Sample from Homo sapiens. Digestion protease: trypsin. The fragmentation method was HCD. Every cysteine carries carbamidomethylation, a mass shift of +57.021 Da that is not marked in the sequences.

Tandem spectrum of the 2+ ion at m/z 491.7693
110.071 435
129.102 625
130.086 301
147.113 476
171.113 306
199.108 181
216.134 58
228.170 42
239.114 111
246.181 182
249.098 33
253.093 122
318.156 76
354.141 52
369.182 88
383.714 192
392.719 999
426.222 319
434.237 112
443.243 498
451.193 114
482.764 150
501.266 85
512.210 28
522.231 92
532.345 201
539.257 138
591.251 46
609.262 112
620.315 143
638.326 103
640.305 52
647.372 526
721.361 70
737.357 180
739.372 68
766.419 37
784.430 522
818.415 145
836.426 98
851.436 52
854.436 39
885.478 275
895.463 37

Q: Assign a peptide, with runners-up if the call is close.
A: PTHDASKVK (confident)

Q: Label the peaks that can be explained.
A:
110.071: immonium H
129.102: y1-H2O
130.086: y1-NH3
147.113: y1
171.113: a2
199.108: b2
216.134: int. SK
228.170: y2-H2O
239.114: int. TH
246.181: y2
253.093: int. HD
318.156: b3-H2O
354.141: int. THD
369.182: b7^2+
383.714: y7-H2O^2+
392.719: y7^2+
434.237: y8-H2O^2+
443.243: y8^2+
451.193: b4
482.764: precursor-H2O^2+
522.231: b5
532.345: y5
591.251: b6-H2O
609.262: b6
647.372: y6
737.357: b7
766.419: y7-H2O
784.430: y7
818.415: b8-H2O
836.426: b8
885.478: y8

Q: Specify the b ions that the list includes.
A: b2, b4, b5, b6, b7 and b8.

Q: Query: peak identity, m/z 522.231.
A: Identity of m/z 522.231: b5 - the first 5 residues (PTHDA), charge 1+.

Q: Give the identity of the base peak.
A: The ion y7^2+ accounts for m/z 392.719: the last 7 residues (HDASKVK), charge 2+.